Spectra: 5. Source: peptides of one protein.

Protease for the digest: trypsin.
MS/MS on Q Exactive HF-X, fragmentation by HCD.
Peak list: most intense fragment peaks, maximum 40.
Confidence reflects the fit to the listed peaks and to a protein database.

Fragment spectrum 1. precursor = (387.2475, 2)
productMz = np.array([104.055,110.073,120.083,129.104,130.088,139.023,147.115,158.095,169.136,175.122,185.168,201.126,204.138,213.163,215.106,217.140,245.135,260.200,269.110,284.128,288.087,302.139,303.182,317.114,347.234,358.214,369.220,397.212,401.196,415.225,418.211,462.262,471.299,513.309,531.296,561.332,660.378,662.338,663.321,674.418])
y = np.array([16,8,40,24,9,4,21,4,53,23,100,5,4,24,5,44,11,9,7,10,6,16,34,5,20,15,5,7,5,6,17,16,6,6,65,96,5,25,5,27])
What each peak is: y1-H2O 129.10; y1-NH3 130.09; y1 147.12; a2 185.17; b2 213.16; y2 260.20; VDS-H2O internal 284.13; VDS internal 302.14; y3 347.23; IVDS internal 415.23; y4 462.26; y5 561.33; y6 674.42
Hits: {"VIVDSIK": "99%"}

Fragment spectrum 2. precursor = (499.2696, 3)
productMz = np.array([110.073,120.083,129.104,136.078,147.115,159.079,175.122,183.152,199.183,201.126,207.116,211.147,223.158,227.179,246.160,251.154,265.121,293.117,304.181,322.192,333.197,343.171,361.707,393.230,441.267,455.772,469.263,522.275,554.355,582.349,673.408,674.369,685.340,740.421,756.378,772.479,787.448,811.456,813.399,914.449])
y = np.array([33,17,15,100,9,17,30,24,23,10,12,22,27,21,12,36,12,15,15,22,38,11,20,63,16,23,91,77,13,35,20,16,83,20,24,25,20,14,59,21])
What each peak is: H immonium 110.07; F immonium 120.08; Y immonium 136.08; TG internal 159.08; y1 175.12; a2 223.16; y2 246.16; b2 251.15; YE-CO internal 265.12; YE internal 293.12; b3-H2O 304.18; b3 322.19; b6-H2O++ 333.20; y5++ 343.17; b7-H2O++ 361.71; y3 393.23; a4 441.27; b4 469.26; y4 522.28; a5 554.36; b5 582.35; y5 685.34; b7 740.42; y6 756.38; b8 811.46; y7 813.40; y8 914.45
Hits: {"HIAFITGAYEFAR": "99%"}

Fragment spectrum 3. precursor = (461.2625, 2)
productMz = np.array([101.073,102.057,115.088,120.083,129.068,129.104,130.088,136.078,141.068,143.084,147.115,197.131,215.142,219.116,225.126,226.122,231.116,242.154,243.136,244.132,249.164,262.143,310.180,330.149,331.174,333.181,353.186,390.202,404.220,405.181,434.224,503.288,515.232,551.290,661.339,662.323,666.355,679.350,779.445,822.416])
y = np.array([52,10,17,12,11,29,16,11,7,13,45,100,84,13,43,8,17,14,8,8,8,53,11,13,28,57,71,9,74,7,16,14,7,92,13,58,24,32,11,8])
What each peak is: E immonium 102.06; a2 115.09; y1-H2O 129.10; y1-NH3 130.09; Y immonium 136.08; b2 143.08; y1 147.12; y3 390.20; y4 503.29; y5 666.36; y6 779.45
Hits: {"AALYLNEK": "99%"}

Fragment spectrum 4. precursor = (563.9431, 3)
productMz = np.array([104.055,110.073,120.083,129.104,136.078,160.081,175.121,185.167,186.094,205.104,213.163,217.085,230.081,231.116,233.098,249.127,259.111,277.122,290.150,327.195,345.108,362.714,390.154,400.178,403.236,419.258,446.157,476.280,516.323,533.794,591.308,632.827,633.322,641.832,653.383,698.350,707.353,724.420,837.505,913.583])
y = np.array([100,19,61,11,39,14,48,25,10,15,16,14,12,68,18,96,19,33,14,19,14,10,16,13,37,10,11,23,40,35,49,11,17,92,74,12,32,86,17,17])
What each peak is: M immonium 104.06; H immonium 110.07; F immonium 120.08; y1 175.12; MT-CO internal 205.10; TD internal 217.09; DN internal 230.08; MT internal 233.10; a2 249.13; b2-H2O 259.11; b2 277.12; y2 290.15; y5++ 327.20; DDN internal 345.11; y6++ 362.71; b3-H2O 390.15; y3 403.24; y7++ 419.26; TDDN internal 446.16; y8++ 476.28; y4 516.32; y9++ 533.79; y10++ 591.31; y11-H2O++ 632.83; y11-NH3++ 633.32; y11++ 641.83; y5 653.38; y12-H2O++ 698.35; y12++ 707.35; y6 724.42; y7 837.51
Hits: {"EFMTDDNLAHIIDR": "99%"}

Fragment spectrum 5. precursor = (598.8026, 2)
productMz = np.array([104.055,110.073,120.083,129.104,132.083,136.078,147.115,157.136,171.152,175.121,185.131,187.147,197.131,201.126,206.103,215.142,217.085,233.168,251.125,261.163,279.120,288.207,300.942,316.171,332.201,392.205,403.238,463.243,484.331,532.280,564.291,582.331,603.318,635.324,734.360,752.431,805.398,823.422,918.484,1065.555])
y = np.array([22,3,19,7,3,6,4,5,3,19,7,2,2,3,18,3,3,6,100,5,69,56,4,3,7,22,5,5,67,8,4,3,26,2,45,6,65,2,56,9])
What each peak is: M immonium 104.06; F immonium 120.08; LA-CO internal 157.14; y1 175.12; LA internal 185.13; FL-CO internal 233.17; a2 251.13; FL internal 261.16; b2 279.12; y2 288.21; LAM internal 316.17; FLA internal 332.20; b3 392.21; y3 403.24; b4 463.24; y4 532.28; y5 603.32; y6 734.36; y7 805.40; y8 918.48; y9 1065.56
Hits: {"MFLAMAEDIR": "99%"}

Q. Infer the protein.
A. GTP pyrophosphokinase (rsh, A0A1D2KV69, Brochothrix thermosphacta).

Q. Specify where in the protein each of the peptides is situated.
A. AALYLNEK (16-23), HIAFITGAYEFAR (24-36), MFLAMAEDIR (127-136), VIVDSIK (270-276), EFMTDDNLAHIIDR (510-523).

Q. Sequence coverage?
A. covered=52; length=742 residues; coverage=7%